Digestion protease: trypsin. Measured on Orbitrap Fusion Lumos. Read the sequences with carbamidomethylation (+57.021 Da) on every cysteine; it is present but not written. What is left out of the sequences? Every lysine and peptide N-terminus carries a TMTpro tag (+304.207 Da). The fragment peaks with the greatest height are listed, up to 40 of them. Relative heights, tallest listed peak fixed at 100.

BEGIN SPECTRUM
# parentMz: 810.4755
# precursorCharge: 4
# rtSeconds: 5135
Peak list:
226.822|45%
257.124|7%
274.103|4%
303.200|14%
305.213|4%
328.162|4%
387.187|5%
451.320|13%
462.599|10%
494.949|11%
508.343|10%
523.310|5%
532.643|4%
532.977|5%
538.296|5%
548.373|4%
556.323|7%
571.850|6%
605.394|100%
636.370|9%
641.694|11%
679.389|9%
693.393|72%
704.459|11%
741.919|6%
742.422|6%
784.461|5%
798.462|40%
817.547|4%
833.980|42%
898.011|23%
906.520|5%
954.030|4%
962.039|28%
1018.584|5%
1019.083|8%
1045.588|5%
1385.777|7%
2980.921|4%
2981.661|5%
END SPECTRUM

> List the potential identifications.
RAIQQQIENPLAQQILSGELVPGK [0.99]

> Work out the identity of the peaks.
  257.12 int QQ
  274.10 int SGE
  303.20 y3(2+)
  305.21 intact tag
  328.16 int AQQ
  387.19 int LSGE
  451.32 y1
  508.34 y2
  538.30 int PLAQQ
  571.85 b7(2+)
  605.39 y3
  636.37 b8(2+)
  693.39 b9(2+)
  704.46 y4
  741.92 b10(2+)
  742.42 b10(2+)+i
  798.46 b11(2+)
  817.55 y5
  833.98 b12(2+)
  898.01 b13(2+)
  962.04 b14(2+)
  1018.58 b15(2+)
  1019.08 b15(2+)+i
  1385.78 b9

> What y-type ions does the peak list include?
y1, y2, y3, y4 and y5.

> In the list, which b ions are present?
b7, b8, b9, b10, b11, b12, b13, b14 and b15.